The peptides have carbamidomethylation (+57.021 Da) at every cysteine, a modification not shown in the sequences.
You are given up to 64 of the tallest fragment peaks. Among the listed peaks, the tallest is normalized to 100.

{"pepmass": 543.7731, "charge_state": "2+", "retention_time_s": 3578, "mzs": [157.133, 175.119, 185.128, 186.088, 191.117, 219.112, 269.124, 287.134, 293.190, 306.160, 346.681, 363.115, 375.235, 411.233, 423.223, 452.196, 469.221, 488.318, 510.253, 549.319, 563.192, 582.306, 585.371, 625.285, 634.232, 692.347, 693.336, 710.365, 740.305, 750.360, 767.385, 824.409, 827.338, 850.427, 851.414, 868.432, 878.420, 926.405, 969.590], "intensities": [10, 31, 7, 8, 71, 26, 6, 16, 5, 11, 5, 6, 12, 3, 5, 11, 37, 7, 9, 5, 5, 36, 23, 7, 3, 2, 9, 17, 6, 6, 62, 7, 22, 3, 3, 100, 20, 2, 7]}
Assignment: AFTGQIYMR
Conf.: 99%
Modified residues: none; Intensity explained: 72%; Cleavages seen: 7 of 8; Protein match: Hemopexin (hpxb, A0A1S3MVQ2); Species: Salmo salar; Precursor neutral mass: 1085.532 Da; Stretches of unproven order: A1-F2
Fragment matches: 175.119 is y1, 306.160 is y2, 469.221 is y3, 582.306 is y4, 710.365 is y5, 767.385 is y6, 868.432 is y7, 219.112 is b2, 452.196 is y3-NH3, 693.336 is y5-NH3, 750.360 is y6-NH3, 850.427 is y7-H2O, 851.414 is y7-NH3, 191.117 is a2, 186.088 is internal-GQ, 269.124 is internal-TGQ-H2O, 287.134 is internal-TGQ

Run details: Taxonomy: Salmo salar. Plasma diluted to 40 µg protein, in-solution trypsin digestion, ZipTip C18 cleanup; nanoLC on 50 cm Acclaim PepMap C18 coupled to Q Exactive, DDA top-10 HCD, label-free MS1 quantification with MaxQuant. The sample: material: blood plasma. Proteins were subjected to digestion with trypsin. The mass spectrometer was Q Exactive.